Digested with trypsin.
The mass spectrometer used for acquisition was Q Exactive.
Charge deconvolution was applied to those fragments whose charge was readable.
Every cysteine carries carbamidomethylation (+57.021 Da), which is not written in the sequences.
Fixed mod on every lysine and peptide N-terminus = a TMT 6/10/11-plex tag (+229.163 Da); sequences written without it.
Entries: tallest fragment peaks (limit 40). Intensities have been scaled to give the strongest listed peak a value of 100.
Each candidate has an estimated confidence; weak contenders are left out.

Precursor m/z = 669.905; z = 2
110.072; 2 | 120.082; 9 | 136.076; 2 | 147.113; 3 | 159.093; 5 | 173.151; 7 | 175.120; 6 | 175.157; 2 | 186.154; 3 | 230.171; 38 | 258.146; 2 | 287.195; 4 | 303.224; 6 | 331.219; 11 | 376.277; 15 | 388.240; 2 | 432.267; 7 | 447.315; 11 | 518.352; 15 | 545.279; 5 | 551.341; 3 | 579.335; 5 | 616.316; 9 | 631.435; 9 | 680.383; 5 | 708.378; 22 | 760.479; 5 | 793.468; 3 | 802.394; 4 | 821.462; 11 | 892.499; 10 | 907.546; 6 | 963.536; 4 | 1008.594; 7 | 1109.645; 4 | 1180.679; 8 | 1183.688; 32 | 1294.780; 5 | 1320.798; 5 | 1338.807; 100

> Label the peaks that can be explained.
376.277 = y_1 | 447.315 = y_2 | 518.352 = y_3 | 631.435 = y_4 | 760.479 = y_5 | 907.546 = y_6 | 1008.594 = y_7 | 331.219 = b_1 | 432.267 = b_2 | 579.335 = b_3 | 708.378 = b_4 | 821.462 = b_5 | 892.499 = b_6 | 963.536 = b_7 | 303.224 = a_1 | 551.341 = a_3 | 680.383 = a_4 | 793.468 = a_5 | 1338.807 = precursor | 120.082 = immonium F | 230.171 = tag ion

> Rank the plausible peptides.
TTFEIAAK
Match confidence: 0.99
Close rivals: -

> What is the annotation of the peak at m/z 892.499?
The identity of the m/z 892.499 peak is b_6: the first 6 residues (TTFEIA), charge 1+.

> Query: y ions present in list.
y1, y2, y3, y4, y5, y6 and y7.

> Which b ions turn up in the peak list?
b1, b2, b3, b4, b5, b6 and b7.